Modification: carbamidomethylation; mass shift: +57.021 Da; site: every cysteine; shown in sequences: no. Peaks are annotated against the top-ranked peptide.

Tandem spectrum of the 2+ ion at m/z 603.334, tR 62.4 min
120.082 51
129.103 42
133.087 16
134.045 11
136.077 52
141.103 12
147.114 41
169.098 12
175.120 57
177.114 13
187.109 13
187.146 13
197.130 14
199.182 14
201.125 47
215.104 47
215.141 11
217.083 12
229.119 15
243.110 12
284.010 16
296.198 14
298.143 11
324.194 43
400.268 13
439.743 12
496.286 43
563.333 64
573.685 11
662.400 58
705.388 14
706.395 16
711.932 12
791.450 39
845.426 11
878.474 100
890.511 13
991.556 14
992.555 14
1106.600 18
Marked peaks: [(878.474, "y7"), (563.333, "y4"), (662.400, "y5"), (175.120, "y1"), (136.077, "Y immonium"), (215.104, "b2"), (201.125, "int LS"), (496.286, "y8²⁺"), (791.450, "y6"), (1106.600, "y9"), (229.119, "int DL"), (992.555, "y8 M+1"), (991.556, "y8"), (187.109, "a2"), (400.268, "y3"), (217.083, "int SE"), (439.743, "y7²⁺")]
Peptide candidates:
#1 VDLSEVYKPR - 0.99
From protein: Coiled-coil domain-containing protein 93 (CCDC93, Q567U6); Observed mass: 1204.653 Da

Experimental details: Sample organism: Homo sapiens. Fragmentation was done with HCD.